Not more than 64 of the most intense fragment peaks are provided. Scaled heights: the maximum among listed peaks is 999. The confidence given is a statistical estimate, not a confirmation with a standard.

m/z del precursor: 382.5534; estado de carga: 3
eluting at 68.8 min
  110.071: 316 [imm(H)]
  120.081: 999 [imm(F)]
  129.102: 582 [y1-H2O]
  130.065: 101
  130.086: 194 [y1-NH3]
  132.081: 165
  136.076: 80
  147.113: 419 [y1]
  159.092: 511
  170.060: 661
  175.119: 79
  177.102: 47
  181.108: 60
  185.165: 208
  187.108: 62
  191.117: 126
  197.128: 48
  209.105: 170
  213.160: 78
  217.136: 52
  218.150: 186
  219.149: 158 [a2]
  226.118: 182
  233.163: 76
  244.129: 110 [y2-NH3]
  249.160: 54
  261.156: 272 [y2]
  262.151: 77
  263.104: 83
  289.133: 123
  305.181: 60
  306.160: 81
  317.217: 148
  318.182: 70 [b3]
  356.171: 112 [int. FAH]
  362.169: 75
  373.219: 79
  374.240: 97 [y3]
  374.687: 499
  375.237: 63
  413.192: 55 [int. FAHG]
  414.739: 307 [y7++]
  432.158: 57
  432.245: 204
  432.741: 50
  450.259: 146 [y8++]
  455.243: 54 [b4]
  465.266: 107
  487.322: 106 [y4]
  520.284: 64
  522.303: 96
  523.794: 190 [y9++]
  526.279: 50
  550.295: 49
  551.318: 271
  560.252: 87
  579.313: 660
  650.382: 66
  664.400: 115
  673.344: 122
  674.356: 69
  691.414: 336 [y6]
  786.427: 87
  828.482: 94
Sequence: VFAHGFLLNK (prob. 99%)
PTMs: none; Elemental formula: C56H84N14O12; Monoisotopic mass: 1144.6393 Da; Mass error: -0.8 ppm; Precursor neutral mass: 1144.638 Da

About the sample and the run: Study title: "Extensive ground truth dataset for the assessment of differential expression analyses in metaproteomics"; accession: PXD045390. FASP (pure cultures, matrix 1) or S-Trap (matrices 2, 3) lysis and tryptic digestion, C18 desalting; peptides mixed at defined ratios; 1 µg on 75 cm C18 nanoLC, 140 min gradient, Orbitrap Exploris 480 DDA top15. Protease used: trypsin. For these measurements the instrument was Orbitrap Exploris 480 and fragmentation was done by HCD.